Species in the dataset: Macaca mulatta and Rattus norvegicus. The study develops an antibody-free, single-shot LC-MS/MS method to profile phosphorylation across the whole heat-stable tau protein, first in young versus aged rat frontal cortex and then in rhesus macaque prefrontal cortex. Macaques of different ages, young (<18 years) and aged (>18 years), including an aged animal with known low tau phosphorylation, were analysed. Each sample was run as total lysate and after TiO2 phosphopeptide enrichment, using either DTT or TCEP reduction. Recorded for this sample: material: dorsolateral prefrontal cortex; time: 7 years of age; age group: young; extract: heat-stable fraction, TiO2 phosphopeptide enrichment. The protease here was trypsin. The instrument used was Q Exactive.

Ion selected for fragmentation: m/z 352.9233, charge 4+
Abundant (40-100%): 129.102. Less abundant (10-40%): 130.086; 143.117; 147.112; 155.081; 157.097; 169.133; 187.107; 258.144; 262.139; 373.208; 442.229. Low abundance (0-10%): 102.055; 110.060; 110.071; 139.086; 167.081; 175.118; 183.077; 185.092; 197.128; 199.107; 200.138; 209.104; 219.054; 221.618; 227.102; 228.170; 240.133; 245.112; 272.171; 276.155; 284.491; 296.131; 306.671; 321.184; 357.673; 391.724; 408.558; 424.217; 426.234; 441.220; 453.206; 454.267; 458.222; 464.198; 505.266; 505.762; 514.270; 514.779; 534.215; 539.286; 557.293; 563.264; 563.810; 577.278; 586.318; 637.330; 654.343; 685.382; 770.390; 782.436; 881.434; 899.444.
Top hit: SPVKEEAKS(ph)PEK
Reliability: firm, 99%
Not ruled out: none found
Mods: phosphorylation on S9 | Molecular formula: C57H98N15O24P | Theoretical neutral mass: 1407.6647 Da | Bond coverage: 6 of 11 | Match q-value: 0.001 | Precursor neutral mass: 1407.664 Da | Order not shown by the fragments: K4-S9
What each peak is: imm E = 102.055; y1-H2O = 129.102; y1-NH3 = 130.086; y1 = 147.112; a2 = 157.097; b2-H2O = 167.081; b2 = 185.092; y3++ = 187.107; y4-H3PO4++ = 221.618; y2-H2O = 258.144; y2 = 276.155; y6-H3PO4++ = 321.184; y3 = 373.208; b8-H2O++ = 426.234; y11+++ = 441.220; y4-H3PO4 = 442.229; internal-PVKE = 454.267; internal-KEEA = 458.222; y9-H3PO4++ = 514.270; y9++ = 563.264; y10-H3PO4++ = 563.810; internal-PVKEEA = 654.343; y8-H3PO4 = 899.444